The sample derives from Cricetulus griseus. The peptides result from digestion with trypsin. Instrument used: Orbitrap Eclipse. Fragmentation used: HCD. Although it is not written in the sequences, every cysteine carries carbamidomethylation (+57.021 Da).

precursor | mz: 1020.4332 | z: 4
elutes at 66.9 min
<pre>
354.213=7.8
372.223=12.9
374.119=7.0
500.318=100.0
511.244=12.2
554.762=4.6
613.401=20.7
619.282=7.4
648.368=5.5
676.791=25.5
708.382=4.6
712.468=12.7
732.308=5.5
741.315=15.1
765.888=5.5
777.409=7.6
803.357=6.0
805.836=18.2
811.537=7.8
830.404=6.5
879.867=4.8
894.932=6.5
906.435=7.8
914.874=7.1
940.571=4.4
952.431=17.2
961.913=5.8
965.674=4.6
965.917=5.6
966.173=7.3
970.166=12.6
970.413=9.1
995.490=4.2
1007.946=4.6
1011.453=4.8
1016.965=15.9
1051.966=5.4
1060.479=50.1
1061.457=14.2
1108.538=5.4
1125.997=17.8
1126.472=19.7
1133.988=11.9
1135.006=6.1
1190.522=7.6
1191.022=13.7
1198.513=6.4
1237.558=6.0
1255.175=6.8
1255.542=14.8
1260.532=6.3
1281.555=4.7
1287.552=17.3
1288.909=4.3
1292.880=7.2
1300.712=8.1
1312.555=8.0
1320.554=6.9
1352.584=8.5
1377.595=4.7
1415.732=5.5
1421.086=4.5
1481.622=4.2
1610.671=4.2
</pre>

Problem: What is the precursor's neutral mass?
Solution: 4077.704 Da; that is (m/z − 1.00728) times 4.

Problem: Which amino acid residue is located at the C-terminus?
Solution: Lysine, symbol K.

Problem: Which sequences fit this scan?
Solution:
1) M(ox)APPPKEVEEDSEDEEMSEDEEDDSSGEEVVIPQKK, probability 95%

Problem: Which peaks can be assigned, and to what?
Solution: 354.213 [int. PQK], 374.119 [int. EED], 500.318 [y4], 613.401 [y5], 648.368 [int. PPPKEV], 708.382 [y13++], 712.468 [y6], 765.888 [y14++], 811.537 [y7], 830.404 [y15++], 894.932 [y16++], 914.874 [b16++], 940.571 [y8], 952.431 [y17++], 965.917 [y34++++], 966.173 [y34++++ iso1], 995.490 [b9], 1007.946 [y18-H2O++], 1016.965 [y18++], 1051.966 [y19-NH3++], 1060.479 [y19++], 1125.997 [y20++], 1190.522 [y21++], 1191.022 [y21++ iso1], 1287.552 [y34+++], 1300.712 [y12], 1312.555 [y23++], 1415.732 [y13]